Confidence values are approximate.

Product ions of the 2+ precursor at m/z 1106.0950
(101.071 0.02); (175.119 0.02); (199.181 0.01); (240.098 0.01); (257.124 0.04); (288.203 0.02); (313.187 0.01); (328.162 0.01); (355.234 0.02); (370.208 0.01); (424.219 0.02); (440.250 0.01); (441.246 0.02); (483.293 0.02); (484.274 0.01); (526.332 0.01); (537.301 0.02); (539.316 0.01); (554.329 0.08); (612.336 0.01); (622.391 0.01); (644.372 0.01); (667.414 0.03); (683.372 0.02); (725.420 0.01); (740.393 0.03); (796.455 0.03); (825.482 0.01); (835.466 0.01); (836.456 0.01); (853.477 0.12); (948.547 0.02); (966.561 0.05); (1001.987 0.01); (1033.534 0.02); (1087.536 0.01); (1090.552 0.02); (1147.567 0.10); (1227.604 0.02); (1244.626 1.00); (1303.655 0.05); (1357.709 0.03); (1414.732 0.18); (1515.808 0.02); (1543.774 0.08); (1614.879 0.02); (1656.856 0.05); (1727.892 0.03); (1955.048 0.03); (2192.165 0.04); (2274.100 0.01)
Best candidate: QQPGSVVVIGVPTDC[Carbamidomethyl]SVLDLK, probability 0.85
PTMs: carbamidomethylation on C15; Formula: C96H163N25O32S; Calculated mass: 2210.1617 Da; Explained intensity: 11%; Source protein: Uncharacterized protein At1g27050-like (LOC142178427, A0AC58U397); Protein positions: 46-66; Neutral mass: 2210.175 Da; Stretches of unproven order: P3-V6, V8-I9, G10-V11, P12-K21
Labelled peaks:
101.071,a1
240.098,b2-NH3
257.124,b2
1147.567,y10
1303.655,y12
1515.808,y14
1614.879,y15
1955.048,y19

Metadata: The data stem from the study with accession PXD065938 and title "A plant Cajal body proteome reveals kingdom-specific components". Organism: Nicotiana benthamiana. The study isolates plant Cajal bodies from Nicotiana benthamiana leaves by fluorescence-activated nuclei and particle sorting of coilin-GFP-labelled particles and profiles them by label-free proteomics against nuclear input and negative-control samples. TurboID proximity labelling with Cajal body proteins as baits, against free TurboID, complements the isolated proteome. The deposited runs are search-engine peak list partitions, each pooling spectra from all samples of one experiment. Sample conditions: material: leaf nuclear fractions and isolated Cajal bodies; extract: fluorescence-activated sorted nuclei and particles, crosslink reversed; method: label-free, Orbitrap Exploris 480, top20 HCD; pooled peak list. The protease here was trypsin. Note that fragments of known charge are reported as if singly charged.